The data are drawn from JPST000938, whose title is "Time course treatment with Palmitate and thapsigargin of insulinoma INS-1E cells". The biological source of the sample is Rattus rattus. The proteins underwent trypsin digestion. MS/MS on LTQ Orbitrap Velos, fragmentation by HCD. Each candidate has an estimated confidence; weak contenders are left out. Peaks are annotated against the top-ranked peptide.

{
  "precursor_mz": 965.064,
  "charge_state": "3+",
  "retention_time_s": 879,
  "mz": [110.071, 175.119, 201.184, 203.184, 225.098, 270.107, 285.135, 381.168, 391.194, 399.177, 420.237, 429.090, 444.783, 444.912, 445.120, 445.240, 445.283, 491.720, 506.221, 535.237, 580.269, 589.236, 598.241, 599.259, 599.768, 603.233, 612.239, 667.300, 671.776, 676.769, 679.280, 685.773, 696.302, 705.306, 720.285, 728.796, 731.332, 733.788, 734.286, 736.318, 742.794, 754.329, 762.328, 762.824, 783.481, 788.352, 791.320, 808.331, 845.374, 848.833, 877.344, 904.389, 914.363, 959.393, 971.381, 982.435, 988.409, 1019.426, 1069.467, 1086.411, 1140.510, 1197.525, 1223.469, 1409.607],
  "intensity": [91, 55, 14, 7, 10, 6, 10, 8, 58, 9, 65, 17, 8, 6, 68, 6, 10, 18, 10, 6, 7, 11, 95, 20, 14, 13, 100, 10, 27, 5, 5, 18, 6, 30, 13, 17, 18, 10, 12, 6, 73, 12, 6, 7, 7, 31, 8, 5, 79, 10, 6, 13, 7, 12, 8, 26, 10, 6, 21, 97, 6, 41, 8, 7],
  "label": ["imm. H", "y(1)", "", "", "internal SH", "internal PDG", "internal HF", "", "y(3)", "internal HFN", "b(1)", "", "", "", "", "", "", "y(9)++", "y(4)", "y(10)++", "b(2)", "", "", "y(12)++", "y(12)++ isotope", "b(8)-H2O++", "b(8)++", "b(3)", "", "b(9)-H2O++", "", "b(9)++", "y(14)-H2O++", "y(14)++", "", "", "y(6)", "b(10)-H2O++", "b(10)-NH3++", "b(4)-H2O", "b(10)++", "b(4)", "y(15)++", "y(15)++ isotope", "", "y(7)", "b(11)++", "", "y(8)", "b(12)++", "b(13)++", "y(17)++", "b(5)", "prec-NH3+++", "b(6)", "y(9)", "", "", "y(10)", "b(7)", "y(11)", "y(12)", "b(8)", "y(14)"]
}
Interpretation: (itraq8)-DC(cam)SSC(cam)GDHFNPDGASHGGPQDTDR
Chance of being right: 99%
Other possibilities: n/a
PTMs: an iTRAQ 8-plex tag on the N-terminus, carbamidomethylation on C2 and carbamidomethylation on C5
Molecular formula: C107[13C]7H169N38[15N]O46S2
Theoretical neutral mass: 2892.1731 Da
Intensity explained: 76%
Cleavages seen: 21 of 23
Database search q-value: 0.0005
Residues whose order the peaks leave open: P19-Q20, T22-D23